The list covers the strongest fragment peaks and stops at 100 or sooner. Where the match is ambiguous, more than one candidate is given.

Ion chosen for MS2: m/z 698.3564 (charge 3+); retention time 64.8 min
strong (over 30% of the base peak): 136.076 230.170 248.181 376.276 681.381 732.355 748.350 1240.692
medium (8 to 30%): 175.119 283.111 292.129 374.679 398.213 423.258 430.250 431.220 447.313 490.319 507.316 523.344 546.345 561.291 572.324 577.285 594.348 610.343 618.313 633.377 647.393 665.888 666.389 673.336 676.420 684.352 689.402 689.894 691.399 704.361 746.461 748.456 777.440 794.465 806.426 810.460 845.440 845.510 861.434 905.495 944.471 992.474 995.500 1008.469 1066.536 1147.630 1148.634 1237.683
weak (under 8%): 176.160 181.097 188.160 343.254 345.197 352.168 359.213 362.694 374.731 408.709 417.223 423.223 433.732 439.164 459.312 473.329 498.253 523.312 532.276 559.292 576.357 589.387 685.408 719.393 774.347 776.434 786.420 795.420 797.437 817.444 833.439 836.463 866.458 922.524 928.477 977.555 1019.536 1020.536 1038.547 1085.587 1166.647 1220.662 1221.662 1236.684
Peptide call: [+229.1629]-EAM[+15.9949]GNIM[+15.9949]YQLSSMK[+229.1629]
Chance of being right: 0.99
Chemical formula: C83[13C]8H151N19[15N]2O28S3; Precursor mass error: +3.1 ppm; Share of listed intensity explained: 34%; Bond coverage: 12 of 13; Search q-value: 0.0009; Precursor neutral mass: 2092.047 Da; Residues the ladder does not order: G4-N5
Fragment ions: {"y1": 376.276, "y2": 507.316, "y3": 594.348, "y4": 681.381, "y5": 794.465, "y6": 922.524, "y7": 1085.587, "b1": 359.213, "b2": 430.250, "b3": 577.285, "b5": 748.350, "b6": 861.434, "b7": 1008.469, "y5-NH3": 777.440, "y6-NH3": 905.495, "b5-CH4SO": 684.352, "b6-CH4SO": 797.437, "b7-CH4SO": 944.471, "a6": 833.439, "int(M[+15.9949]YQ)": 439.164, "Imm-Y": 136.076, "cleaved tag": 230.170}

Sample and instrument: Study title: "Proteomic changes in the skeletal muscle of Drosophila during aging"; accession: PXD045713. The specimen is from Drosophila melanogaster. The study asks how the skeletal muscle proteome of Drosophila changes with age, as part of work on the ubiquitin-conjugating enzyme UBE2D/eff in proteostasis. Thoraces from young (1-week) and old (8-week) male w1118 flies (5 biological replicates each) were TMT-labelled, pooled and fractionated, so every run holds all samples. Sample conditions: run type: fraction series; strain: w1118; material: thorax (skeletal muscle), male; mixed conditions: age 1 week and 8 weeks; fraction: 13. Enzymatic digestion was performed using trypsin. Acquisition details: instrument Orbitrap Fusion, fragmentation HCD.